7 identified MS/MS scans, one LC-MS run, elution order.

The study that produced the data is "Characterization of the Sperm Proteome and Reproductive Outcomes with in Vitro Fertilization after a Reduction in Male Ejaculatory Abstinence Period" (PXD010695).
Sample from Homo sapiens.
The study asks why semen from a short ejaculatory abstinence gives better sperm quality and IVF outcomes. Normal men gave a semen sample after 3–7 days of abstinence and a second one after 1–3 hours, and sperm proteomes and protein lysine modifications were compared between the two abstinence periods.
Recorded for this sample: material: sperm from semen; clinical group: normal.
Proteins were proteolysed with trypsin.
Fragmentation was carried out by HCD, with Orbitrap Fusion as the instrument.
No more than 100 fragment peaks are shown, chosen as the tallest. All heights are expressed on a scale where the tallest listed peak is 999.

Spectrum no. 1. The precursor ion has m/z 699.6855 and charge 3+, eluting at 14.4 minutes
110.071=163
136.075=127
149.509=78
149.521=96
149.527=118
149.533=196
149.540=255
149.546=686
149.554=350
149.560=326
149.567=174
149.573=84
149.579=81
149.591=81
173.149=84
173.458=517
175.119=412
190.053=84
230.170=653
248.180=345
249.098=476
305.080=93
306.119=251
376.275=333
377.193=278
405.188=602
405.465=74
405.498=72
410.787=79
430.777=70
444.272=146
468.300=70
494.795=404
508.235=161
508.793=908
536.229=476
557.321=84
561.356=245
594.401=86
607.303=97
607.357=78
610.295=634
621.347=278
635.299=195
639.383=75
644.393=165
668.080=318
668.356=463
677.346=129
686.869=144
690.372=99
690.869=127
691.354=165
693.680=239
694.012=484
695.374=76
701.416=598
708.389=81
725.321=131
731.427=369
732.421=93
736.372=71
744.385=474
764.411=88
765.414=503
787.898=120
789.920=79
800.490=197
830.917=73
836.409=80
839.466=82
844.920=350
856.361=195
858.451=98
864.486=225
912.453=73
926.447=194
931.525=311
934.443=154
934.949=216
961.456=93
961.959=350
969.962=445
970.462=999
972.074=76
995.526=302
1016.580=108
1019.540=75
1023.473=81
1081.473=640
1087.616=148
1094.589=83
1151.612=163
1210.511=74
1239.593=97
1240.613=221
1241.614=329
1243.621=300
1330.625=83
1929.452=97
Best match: [TMT6plex]-GEK[TMT6plex]NEPQMDSNYAR
ID confidence: firm, 99%
Annotated peaks: 136.075 = immonium Y, 175.119 = y1, 230.170 = cleaved tag, 444.272 = b4^2, 508.793 = b5^2, 557.321 = b6^2, 610.295 = y5, 621.347 = b7^2, 686.869 = b8^2, 693.680 = precursor-H2O^3, 694.012 = precursor-NH3^3, 725.321 = y6, 744.385 = b9^2, 787.898 = b10^2, 836.409 = b11-NH3^2, 844.920 = b11^2, 856.361 = y7, 926.447 = b12^2, 1016.580 = b5, 1081.473 = y9, 1210.511 = y10

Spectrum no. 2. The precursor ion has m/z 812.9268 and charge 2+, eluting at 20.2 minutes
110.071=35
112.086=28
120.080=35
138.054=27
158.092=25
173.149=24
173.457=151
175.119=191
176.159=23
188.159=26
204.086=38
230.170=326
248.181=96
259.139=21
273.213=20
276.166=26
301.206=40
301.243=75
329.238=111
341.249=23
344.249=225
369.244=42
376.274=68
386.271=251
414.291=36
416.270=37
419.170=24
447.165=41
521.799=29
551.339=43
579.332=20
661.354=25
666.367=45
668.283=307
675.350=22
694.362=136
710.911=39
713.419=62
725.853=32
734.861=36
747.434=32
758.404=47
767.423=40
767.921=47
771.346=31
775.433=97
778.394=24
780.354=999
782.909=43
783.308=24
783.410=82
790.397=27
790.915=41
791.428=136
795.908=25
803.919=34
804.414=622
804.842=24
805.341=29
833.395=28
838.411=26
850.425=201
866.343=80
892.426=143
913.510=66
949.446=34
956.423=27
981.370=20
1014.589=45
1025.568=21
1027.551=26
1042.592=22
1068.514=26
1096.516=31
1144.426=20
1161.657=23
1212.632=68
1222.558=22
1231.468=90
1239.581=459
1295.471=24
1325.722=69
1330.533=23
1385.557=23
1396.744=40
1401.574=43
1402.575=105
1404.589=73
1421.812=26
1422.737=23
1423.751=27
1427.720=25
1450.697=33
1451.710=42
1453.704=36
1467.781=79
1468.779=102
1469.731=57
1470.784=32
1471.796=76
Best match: [TMT6plex]-RPYEPGIFC[Carbamidomethyl]TR
ID confidence: firm, 99%
Annotated peaks: 112.086 = immonium R-NH3, 120.080 = immonium F, 158.092 = y1-NH3, 175.119 = y1, 230.170 = cleaved tag, 259.139 = y2-NH3, 276.166 = y2, 386.271 = b1, 419.170 = y3-NH3, 521.799 = b7^2, 675.350 = b9^2, 747.434 = a4, 758.404 = b4-NH3, 775.433 = b4, 803.919 = precursor-H2O^2, 804.414 = precursor-NH3^2, 833.395 = y7-NH3, 850.425 = y7, 1014.589 = a7, 1025.568 = b7-NH3, 1042.592 = b7, 1222.558 = y10-NH3, 1239.581 = y10

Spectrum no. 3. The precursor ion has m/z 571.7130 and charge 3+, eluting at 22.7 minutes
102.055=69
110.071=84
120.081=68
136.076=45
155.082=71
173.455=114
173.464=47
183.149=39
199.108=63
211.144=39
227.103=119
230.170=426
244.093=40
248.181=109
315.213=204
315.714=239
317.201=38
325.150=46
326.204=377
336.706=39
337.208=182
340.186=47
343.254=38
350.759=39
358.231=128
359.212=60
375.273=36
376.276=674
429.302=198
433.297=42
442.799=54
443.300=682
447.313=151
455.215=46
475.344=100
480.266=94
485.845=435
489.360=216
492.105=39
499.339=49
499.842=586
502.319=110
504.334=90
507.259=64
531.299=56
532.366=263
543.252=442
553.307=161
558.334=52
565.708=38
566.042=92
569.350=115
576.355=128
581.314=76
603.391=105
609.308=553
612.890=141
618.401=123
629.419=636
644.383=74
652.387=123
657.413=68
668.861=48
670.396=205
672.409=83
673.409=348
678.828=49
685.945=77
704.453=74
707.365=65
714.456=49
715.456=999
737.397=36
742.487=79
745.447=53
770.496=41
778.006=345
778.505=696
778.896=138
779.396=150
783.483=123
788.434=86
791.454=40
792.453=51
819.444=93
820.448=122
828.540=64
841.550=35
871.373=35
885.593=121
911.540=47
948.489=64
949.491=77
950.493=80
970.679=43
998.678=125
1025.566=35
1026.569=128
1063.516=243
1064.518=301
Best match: [TMT6plex]-LK[TMT6plex]GQIPEIK[TMT6plex]
ID confidence: firm, 99%
Annotated peaks: 102.055 = immonium E, 230.170 = cleaved tag, 340.186 = int. IPE, 343.254 = b1, 350.759 = b2^2, 358.231 = y4^2, 376.276 = y1, 443.300 = b4^2, 489.360 = y2, 499.842 = b5^2, 565.708 = precursor-H2O^3, 566.042 = precursor-NH3^3, 612.890 = b7^2, 618.401 = y3, 685.945 = y8^2, 715.456 = y4, 828.540 = y5, 885.593 = b4, 970.679 = a5, 998.678 = b5

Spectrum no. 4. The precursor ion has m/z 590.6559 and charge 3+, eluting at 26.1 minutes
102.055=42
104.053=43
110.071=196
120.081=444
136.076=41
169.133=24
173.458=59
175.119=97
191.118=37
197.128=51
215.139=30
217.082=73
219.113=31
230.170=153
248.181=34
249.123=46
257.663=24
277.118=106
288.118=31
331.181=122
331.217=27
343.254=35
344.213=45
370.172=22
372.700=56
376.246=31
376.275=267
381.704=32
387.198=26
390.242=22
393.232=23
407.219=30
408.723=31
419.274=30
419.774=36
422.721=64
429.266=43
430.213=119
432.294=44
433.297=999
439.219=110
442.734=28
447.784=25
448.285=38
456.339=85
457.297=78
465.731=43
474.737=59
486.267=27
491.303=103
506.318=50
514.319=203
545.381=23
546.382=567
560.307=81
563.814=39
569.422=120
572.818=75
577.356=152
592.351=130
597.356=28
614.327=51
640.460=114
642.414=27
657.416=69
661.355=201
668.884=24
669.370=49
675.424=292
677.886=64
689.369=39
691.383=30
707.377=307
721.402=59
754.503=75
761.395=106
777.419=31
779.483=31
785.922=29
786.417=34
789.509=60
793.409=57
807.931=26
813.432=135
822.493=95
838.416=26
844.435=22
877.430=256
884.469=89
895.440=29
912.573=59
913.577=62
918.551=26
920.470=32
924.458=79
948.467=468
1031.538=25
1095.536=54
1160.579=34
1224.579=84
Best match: [TMT6plex]-NLGM[Oxidation]TDAFELGK[TMT6plex]
ID confidence: firm, 99%
Annotated peaks: 102.055 = immonium E, 104.053 = immonium M, 120.081 = immonium F, 191.118 = int. AF-CO, 217.082 = int. TD, 219.113 = int. AF, 230.170 = cleaved tag, 249.123 = int. FE-CO, 277.118 = int. FE, 288.118 = int. TDA, 344.213 = b1, 376.275 = y1, 433.297 = y2, 457.297 = b2, 514.319 = b3, 546.382 = y3, 597.356 = b4-CH4SO, 657.416 = y4-H2O, 661.355 = b4, 675.424 = y4, 813.432 = b6-CH4SO, 822.493 = y5, 877.430 = b6, 884.469 = b7-CH4SO, 920.470 = a7, 948.467 = b7, 1031.538 = b8-CH4SO, 1095.536 = b8, 1160.579 = b9-CH4SO, 1224.579 = b9
Another precursor seems to contribute: [TMT6plex]-QAMFHYFQVPDR, 3+, precursor 589.97. Ions: 175.119 = y1, 387.198 = y3, 429.266 = b2, 486.267 = y4, 560.307 = b3, 614.327 = y5, 707.377 = b4, 761.395 = y6, 844.435 = b5, 924.458 = y7

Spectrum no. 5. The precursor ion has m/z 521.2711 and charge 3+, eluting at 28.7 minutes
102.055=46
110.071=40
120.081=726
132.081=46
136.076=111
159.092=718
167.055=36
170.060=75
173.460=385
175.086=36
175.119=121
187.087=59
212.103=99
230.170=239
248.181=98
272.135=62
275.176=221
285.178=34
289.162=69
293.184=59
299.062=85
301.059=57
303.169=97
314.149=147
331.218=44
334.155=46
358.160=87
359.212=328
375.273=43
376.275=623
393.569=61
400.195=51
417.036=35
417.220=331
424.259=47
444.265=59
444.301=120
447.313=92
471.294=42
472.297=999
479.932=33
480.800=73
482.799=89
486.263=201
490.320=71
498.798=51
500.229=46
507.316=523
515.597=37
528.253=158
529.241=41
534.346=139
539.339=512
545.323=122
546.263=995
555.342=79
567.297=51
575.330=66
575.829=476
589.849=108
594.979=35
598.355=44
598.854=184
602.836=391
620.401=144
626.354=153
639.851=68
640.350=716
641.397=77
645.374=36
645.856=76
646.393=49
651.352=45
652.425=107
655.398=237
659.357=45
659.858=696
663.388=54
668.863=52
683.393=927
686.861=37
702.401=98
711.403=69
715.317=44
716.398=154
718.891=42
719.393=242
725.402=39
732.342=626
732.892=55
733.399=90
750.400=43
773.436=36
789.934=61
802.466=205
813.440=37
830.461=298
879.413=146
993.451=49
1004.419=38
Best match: [TMT6plex]-ELPNFWEQNR
ID confidence: firm, 99%
Annotated peaks: 102.055 = immonium E, 120.081 = immonium F, 159.092 = immonium W, 175.119 = y1, 212.103 = int. PN, 230.170 = cleaved tag, 272.135 = y2-NH3, 289.162 = y2, 331.218 = a1, 334.155 = int. FW, 358.160 = y5-NH3^2, 359.212 = b1, 400.195 = y3-NH3, 417.220 = y3, 444.301 = a2, 472.297 = b2, 515.597 = precursor-NH3^3, 528.253 = y4-H2O, 529.241 = y4-NH3, 546.263 = y4, 655.398 = a4, 683.393 = b4, 715.317 = y5-NH3, 732.342 = y5, 802.466 = a5, 813.440 = b5-NH3, 830.461 = b5, 879.413 = y6, 993.451 = y7

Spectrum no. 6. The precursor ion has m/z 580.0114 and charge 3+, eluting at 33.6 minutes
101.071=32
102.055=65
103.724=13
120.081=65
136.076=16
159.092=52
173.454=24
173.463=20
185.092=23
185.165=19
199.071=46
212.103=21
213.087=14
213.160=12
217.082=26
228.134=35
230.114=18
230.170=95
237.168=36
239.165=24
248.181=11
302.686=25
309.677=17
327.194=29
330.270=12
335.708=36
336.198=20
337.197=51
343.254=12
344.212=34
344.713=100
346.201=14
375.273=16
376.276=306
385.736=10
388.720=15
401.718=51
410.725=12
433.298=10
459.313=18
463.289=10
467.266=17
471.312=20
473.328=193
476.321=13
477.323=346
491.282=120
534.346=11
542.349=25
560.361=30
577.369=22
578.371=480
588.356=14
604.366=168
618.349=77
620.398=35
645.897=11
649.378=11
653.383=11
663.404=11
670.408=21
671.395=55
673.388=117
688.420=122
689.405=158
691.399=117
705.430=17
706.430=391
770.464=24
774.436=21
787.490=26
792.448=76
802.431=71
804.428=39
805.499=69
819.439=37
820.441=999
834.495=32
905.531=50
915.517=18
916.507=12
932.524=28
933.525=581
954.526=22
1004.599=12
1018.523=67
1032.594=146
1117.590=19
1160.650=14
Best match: [TMT6plex]-NFLSELVQTTK[TMT6plex]
ID confidence: firm, 99%
Annotated peaks: 101.071 = immonium Q, 102.055 = immonium E, 120.081 = immonium F, 185.165 = int. LV-CO, 199.071 = int. SE-H2O, 212.103 = int. QT-H2O, 213.160 = int. LV, 217.082 = int. SE, 228.134 = int. VQ, 230.114 = int. QT, 230.170 = cleaved tag, 239.165 = y2^2, 344.212 = b1, 344.713 = y4-H2O^2, 376.276 = y1, 459.313 = y2-H2O, 463.289 = a2, 477.323 = y2, 491.282 = b2, 560.361 = y3-H2O, 578.371 = y3, 604.366 = b3, 663.404 = a4, 673.388 = b4-H2O, 688.420 = y4-H2O, 689.405 = y4-NH3, 691.399 = b4, 706.430 = y4, 787.490 = y5-H2O, 792.448 = a5, 802.431 = b5-H2O, 805.499 = y5, 820.441 = b5, 905.531 = a6, 915.517 = b6-H2O, 916.507 = b6-NH3, 933.525 = b6, 1004.599 = a7, 1032.594 = b7, 1160.650 = b8

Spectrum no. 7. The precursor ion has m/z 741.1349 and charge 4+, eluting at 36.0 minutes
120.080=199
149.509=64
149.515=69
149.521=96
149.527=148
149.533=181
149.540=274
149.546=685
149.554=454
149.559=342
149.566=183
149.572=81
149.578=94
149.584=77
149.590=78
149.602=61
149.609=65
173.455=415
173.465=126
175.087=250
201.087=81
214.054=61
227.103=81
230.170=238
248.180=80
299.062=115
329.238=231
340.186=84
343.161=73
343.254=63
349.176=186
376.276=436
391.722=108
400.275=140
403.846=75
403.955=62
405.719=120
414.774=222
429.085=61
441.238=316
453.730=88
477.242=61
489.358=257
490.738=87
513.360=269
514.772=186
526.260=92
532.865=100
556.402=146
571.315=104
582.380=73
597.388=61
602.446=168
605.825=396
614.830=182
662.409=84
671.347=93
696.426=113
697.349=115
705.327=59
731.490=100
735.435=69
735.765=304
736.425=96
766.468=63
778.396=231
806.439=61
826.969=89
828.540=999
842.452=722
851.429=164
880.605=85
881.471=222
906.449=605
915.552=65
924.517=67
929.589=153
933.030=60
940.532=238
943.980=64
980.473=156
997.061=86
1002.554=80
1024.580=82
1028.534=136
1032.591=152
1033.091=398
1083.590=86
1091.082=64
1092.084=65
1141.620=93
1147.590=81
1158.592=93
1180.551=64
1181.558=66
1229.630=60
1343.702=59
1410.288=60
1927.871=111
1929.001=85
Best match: [TMT6plex]-HSQDLAFLSMLNDIAAVPATAM[Oxidation]PFR
ID confidence: good, 90%
Annotated peaks: 120.080 = immonium F, 230.170 = cleaved tag, 343.161 = int. LND, 349.176 = b4^2, 405.719 = b5^2, 441.238 = b6^2, 453.730 = y8^2, 514.772 = b7^2, 571.315 = b8^2, 605.825 = b9-H2O^2, 614.830 = b9^2, 671.347 = b10-H2O^2, 697.349 = b4, 842.452 = y8-CH4SO, 851.429 = b13^2, 881.471 = b6, 906.449 = y8, 1028.534 = b7, 1083.590 = y11-CH4SO, 1141.620 = b8, 1147.590 = y11